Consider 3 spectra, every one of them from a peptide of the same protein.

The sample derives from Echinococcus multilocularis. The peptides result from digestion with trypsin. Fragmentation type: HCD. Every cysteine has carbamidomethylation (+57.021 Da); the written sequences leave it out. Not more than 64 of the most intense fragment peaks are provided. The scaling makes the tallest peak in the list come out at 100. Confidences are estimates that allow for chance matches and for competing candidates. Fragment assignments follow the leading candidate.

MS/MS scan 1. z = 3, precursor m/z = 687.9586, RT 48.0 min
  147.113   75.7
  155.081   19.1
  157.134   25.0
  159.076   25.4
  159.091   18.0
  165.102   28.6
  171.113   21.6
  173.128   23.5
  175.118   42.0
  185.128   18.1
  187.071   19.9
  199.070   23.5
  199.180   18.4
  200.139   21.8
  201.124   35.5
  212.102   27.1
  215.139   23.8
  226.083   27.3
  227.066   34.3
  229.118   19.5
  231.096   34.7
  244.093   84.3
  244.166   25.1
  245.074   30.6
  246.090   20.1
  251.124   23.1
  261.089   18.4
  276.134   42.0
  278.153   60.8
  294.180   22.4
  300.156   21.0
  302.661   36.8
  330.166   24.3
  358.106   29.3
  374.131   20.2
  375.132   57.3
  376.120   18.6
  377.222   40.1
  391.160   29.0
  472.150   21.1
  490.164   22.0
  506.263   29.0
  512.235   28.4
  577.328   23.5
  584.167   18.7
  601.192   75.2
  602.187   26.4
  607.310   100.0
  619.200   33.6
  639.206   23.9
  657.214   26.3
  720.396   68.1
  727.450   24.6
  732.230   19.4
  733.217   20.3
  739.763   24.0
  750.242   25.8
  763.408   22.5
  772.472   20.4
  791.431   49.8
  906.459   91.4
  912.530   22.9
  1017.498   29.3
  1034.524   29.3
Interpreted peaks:
ion	m/z
y1	147.11
y2	278.15
y3	377.22
y4	506.26
y5	607.31
y6	720.40
y7	791.43
y8	906.46
y9	1034.52
b2	245.07
b3	376.12
b4	490.16
b5	619.20
b6	750.24
y9-NH3	1017.50
b2-H2O	227.07
b3-H2O	358.11
b4-H2O	472.15
b5-H2O	601.19
b6-H2O	732.23
b6-NH3	733.22
internal AL-CO	157.13
internal DA-CO	159.08
internal AL	185.13
internal DA	187.07
internal EV-CO	201.12
internal LT	215.14
internal NE-H2O	226.08
internal EV	229.12
internal TE	231.10
internal NE	244.09
internal MN	246.09
internal EM	261.09
internal FQ	276.13
internal DAL	300.16
internal TEV	330.17
internal MNE	375.13
internal FQD	391.16
Candidate: EDMNEMMFQDALTEVMK (99%)

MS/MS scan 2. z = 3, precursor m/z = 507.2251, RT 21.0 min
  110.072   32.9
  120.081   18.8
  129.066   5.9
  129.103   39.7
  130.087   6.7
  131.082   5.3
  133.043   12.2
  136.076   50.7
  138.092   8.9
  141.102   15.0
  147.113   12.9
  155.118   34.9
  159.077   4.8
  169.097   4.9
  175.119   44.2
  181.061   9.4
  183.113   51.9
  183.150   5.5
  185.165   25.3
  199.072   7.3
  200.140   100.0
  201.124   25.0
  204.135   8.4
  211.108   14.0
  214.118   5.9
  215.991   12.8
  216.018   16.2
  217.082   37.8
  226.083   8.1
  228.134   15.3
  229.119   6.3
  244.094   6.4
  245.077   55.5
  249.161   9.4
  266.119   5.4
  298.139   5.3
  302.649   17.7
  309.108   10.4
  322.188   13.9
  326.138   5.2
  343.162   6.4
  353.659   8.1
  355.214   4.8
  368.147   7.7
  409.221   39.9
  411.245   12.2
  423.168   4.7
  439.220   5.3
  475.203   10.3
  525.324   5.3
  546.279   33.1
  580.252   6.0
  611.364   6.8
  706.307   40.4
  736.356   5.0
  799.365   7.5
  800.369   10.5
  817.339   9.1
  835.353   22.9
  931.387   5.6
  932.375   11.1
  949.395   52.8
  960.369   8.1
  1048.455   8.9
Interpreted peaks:
ion	m/z
y1	175.12
y2	322.19
y3	409.22
y4	546.28
y5	706.31
y5++	353.66
y6	835.35
y7	949.40
y7++	475.20
y8	1048.46
b2	228.13
b3	343.16
y6-H2O	817.34
y7-H2O	931.39
y7-NH3	932.38
y9-H2O++	580.25
b2-NH3	211.11
b3-NH3	326.14
a2	200.14
internal LD-CO	201.12
internal VN	214.12
internal DE-CO	217.08
internal NE-H2O	226.08
internal LD	229.12
internal NE	244.09
internal DE	245.08
imm(H)	110.07
imm(F)	120.08
imm(C(cam))	133.04
Candidate: NLDEVNECHSFR (99%)

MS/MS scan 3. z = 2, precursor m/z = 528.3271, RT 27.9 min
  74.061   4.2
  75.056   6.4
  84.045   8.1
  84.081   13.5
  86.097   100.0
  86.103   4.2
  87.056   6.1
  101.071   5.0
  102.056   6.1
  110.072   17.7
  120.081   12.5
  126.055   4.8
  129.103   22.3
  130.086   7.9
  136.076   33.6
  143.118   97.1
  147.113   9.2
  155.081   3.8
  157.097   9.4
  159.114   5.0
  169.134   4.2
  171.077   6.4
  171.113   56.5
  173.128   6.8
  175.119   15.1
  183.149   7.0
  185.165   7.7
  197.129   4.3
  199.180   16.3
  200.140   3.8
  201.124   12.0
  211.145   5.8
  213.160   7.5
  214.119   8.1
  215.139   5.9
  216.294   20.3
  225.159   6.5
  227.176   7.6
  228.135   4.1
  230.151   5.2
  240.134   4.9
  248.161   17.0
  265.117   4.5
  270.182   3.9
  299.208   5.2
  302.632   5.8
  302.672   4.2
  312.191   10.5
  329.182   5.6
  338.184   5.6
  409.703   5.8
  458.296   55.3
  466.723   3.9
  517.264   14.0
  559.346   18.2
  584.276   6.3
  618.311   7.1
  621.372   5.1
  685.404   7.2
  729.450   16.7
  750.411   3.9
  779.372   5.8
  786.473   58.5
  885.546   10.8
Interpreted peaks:
ion	m/z
y1	147.11
y2	248.16
y4	458.30
y5	559.35
y7	729.45
y8	786.47
y9	885.55
b2	171.11
b3	270.18
y1-H2O	129.10
y1-NH3	130.09
y2-H2O	230.15
a2	143.12
internal VG	157.10
internal PI-CO	183.15
internal IV-CO	185.17
internal IT-H2O	197.13
internal PI	211.15
internal IV	213.16
internal VGG	214.12
internal IT	215.14
internal GGI	228.14
internal ITP	312.19
internal GGIT	329.18
imm(T)	74.06
imm(K-NH3)	84.08
imm(L/I)	86.10
Candidate: GIVGGITPITK (99%)

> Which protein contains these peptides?
Proteinase inhibitor I25 cystatin (EmuJ_000849600, A0A068Y8P6).

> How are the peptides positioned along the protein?
GIVGGITPITK (33-43), EDMNEMMFQDALTEVMK (44-60), NLDEVNECHSFR (61-72).

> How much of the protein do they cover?
15%, that is 40 of 274 residues.